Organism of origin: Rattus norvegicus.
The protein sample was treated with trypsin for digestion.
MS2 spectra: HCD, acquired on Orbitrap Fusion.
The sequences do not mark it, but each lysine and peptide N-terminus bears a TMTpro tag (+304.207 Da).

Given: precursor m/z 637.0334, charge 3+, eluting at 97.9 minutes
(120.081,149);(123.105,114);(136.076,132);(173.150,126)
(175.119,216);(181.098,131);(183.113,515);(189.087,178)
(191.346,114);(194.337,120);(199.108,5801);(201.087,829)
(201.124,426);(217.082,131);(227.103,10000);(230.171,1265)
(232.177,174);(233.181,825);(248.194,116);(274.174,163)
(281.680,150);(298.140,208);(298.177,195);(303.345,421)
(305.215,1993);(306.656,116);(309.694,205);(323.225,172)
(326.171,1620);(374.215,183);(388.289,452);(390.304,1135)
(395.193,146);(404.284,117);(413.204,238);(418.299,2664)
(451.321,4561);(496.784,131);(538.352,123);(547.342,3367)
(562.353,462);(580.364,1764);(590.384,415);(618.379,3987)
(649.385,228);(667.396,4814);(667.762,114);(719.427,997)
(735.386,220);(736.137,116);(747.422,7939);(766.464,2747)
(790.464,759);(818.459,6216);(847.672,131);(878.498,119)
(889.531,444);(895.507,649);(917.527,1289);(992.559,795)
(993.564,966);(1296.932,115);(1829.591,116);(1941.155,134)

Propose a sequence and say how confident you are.
LEAEAVPEVSEK
Certainty: 0.99

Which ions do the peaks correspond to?
227.103 [internal PE], 747.422 [b4+], 818.459 [b5+], 199.108 [internal PE-CO], 667.396 [y3+], 451.321 [y1+], 618.379 [b3+], 547.342 [b2+], 766.464 [y4+], 418.299 [b1+], 305.215 [tag ion], 580.364 [y2+], 326.171 [internal VPE], 917.527 [b6+], 390.304 [a1+], 719.427 [a4+], 993.564 [y6+ isotope], 201.087 [internal EA], 992.559 [y6+], 790.464 [a5+], 895.507 [y5+], 562.353 [y2-H2O+], 889.531 [a6+], 590.384 [a3+], 413.204 [internal PEVS], 649.385 [y3-H2O+], 189.087 [internal SE-CO], 281.680 [y2-H2O++], 496.784 [y6++], 217.082 [internal SE]

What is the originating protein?
Glutaredoxin-3 (Glrx3, Q9JLZ1), residues 70 to 81.

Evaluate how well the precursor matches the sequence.
Taking 637.0306 as the calculated m/z, the error equals +4.3 ppm.

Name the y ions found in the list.
y1, y2, y3, y4, y5 and y6.

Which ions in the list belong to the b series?
b1, b2, b3, b4, b5 and b6.